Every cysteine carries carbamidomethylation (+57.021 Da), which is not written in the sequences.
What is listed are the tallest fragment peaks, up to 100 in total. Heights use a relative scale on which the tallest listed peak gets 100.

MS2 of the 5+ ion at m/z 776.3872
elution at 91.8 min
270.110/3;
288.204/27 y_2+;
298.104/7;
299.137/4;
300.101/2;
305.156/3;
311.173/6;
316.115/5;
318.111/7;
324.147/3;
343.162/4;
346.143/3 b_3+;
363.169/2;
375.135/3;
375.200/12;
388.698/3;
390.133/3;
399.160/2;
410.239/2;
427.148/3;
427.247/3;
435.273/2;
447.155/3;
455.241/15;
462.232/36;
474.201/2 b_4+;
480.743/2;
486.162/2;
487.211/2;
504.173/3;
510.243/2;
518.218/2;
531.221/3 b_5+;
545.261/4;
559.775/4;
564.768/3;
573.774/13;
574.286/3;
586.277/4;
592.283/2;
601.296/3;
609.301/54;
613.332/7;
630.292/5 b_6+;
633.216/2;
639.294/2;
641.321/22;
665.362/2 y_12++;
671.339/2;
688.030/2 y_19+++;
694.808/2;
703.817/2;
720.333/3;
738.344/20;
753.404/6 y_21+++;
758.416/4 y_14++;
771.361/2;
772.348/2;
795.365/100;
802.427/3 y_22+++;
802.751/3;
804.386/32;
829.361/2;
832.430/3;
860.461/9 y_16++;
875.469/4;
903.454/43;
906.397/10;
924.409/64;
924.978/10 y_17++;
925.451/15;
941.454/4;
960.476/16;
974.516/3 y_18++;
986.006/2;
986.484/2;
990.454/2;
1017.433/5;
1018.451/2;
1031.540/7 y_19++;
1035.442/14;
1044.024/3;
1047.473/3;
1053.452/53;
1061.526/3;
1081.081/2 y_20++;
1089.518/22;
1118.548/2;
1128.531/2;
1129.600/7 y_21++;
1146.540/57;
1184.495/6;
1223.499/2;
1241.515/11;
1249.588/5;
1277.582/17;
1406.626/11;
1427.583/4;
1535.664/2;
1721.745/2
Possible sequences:
- VDMQGVVQDQGTTNFPVNVEGFSVHASVHAARPDLR, probable, 90%
Modifications: none
Formula: C167H261N51O54S
Monoisotopic mass: 3876.8966 Da
Cleavages seen: 14 of 35
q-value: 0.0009
Apparently also in the isolation window: AFVHWYVGEGMEEGEFSEAR (3+, m/z 777.34): y_3+ 375.200, b_4+ 455.241, y_4+ 462.232, y_5+ 609.301, b_5+ 641.321, y_6+ 738.344, y_7+ 795.365, b_6+ 804.386, b_7+ 903.454, y_8+ 924.409, b_8+ 960.476, y_9+ 1053.452, b_9+ 1089.518, b_10+ 1146.540, y_10+ 1184.495, y_11+ 1241.515, b_11+ 1277.582, b_12+ 1406.626, y_13+ 1427.583, b_13+ 1535.664, b_15+ 1721.745

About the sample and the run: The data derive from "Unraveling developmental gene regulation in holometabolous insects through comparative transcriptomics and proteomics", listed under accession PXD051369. Sample species: Bombyx mori. Recorded for this sample: material: whole animal; time: pupa, day 3 post-pupation; stage: pupa. Protease used: trypsin. The fragmentation method was HCD, and the measurements were made on Orbitrap Exploris 480.